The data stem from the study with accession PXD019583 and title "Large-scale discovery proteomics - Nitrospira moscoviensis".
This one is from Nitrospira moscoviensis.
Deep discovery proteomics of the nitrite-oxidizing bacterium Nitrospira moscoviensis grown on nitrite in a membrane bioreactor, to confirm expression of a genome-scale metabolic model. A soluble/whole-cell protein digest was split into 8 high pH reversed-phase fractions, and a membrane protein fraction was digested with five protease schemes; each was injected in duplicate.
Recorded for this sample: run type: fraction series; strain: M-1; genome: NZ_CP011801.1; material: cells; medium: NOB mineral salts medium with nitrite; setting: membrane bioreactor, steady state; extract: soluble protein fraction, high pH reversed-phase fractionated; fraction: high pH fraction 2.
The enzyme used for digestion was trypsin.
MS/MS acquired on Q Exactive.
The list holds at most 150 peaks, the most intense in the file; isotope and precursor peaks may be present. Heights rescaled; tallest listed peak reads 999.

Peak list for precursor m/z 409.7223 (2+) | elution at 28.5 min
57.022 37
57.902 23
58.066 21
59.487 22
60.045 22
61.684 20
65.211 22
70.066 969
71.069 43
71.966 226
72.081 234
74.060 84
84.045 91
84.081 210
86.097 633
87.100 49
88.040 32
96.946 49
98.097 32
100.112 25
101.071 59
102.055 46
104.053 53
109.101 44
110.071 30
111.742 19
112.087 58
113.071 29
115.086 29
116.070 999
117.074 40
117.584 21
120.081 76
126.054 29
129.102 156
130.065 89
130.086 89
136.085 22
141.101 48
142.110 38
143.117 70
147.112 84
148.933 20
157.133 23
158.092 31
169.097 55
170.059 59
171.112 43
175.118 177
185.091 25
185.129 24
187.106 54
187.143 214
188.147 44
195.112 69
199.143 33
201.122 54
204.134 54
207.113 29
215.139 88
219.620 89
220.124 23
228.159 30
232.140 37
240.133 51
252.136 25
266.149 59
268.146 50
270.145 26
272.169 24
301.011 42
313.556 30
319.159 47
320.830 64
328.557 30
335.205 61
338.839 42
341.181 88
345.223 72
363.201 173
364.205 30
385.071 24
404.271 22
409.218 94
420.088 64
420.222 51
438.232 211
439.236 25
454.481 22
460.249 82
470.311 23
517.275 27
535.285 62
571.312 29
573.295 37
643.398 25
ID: TPAAPPPAP
Probability correct: 99%
Chemical formula: C38H59N9O11
Explained intensity: 39%
Precursor neutral mass: 817.430 Da
Matched peaks: 116.07 (y1), 70.07 (immonium P), 438.23 (b5), 363.20 (y4-H2O), 341.18 (b4), 74.06 (a1), 535.29 (b6), 266.15 (y3-H2O), 169.10 (y2-H2O), 187.11 (y2), 420.22 (b5-H2O), 240.13 (internal PAA), 171.11 (a2), 71.07 (immonium P iso1), 117.07 (y1 iso1), 364.21 (y4-H2O iso1), 517.28 (b6-H2O), 270.15 (b3), 439.24 (b5 iso1), 252.14 (b3-H2O)